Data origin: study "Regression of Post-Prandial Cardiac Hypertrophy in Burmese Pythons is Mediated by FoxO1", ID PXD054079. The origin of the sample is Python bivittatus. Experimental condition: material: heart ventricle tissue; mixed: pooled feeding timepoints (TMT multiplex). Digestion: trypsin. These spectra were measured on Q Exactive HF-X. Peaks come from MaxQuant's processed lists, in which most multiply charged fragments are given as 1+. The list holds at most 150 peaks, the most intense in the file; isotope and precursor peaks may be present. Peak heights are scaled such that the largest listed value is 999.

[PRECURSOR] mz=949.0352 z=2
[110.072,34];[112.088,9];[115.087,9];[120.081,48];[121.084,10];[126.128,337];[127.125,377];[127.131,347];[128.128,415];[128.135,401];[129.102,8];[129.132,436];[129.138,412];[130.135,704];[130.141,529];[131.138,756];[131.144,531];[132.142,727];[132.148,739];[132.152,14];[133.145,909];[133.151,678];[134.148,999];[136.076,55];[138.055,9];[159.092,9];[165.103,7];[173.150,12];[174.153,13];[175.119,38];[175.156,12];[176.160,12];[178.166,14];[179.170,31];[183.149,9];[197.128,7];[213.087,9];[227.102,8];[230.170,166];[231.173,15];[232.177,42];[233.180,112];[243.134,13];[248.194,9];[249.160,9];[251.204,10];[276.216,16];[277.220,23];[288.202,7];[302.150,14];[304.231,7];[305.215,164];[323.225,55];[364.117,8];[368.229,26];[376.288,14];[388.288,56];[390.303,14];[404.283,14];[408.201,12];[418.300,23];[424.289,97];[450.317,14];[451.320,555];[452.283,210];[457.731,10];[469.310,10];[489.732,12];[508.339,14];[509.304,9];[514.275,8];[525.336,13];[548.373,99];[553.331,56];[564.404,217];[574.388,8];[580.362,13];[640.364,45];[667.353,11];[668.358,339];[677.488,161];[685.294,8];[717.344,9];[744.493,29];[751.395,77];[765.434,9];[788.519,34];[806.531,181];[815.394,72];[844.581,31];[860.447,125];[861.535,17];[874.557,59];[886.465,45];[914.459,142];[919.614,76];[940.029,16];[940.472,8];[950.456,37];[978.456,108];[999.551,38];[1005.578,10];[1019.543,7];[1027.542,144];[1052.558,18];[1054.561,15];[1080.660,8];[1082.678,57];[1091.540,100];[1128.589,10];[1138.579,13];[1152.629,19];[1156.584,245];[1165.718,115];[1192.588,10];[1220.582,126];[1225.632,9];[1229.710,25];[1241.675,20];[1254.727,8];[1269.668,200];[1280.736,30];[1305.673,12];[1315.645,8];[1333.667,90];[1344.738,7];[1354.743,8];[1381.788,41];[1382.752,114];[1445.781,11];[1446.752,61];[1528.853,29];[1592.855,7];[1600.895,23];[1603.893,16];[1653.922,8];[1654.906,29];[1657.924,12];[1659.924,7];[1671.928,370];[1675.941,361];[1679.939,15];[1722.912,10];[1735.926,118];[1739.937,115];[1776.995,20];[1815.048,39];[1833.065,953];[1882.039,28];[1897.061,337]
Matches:
  (+304.21)-FTDM(+15.99)YIELIK(+304.21) | 99%
Mods: a TMTpro tag on the N-terminus, oxidation on M4 and a TMTpro tag on K10 | Intensity explained: 78% | Bond coverage: 9 of 9 | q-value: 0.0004 | Observed mass: 1896.056 Da | Order not fixed by the main ion series: none
What each peak is: 120.081 [imm. F], 121.084 [imm. F isotope], 126.128 [tag reporter], 127.125 [tag reporter], 127.131 [tag reporter], 128.128 [tag reporter], 128.135 [tag reporter], 129.132 [tag reporter], 129.138 [tag reporter], 130.135 [tag reporter], 130.141 [tag reporter], 131.138 [tag reporter], 131.144 [tag reporter], 132.142 [tag reporter], 132.148 [tag reporter], 132.152 [tag reporter], 133.145 [tag reporter], 133.151 [tag reporter], 134.148 [tag reporter], 136.076 [imm. Y], 305.215 [intact tag], 364.117 [internal TDM(+15.99)], 424.289 [a1], 451.320 [y1], 452.283 [b1], 525.336 [a2], 553.331 [b2], 564.404 [y2], 640.364 [a3], 668.358 [b3], 677.488 [y3], 751.395 [b4-CH4SO], 788.519 [y4-H2O], 806.531 [y4], 815.394 [b4], 914.459 [b5-CH4SO], 919.614 [y5], 940.029 [p-H2O++], 950.456 [a5], 978.456 [b5], 1027.542 [b6-CH4SO], 1082.678 [y6], 1091.540 [b6], 1156.584 [b7-CH4SO], 1165.718 [y7-CH4SO], 1192.588 [a7], 1220.582 [b7], 1229.710 [y7], 1269.668 [b8-CH4SO], 1280.736 [y8-CH4SO], 1305.673 [a8], 1315.645 [b8-H2O], 1333.667 [b8], 1344.738 [y8], 1381.788 [y9-CH4SO], 1382.752 [b9-CH4SO], 1445.781 [y9], 1446.752 [b9], 1897.061 [p]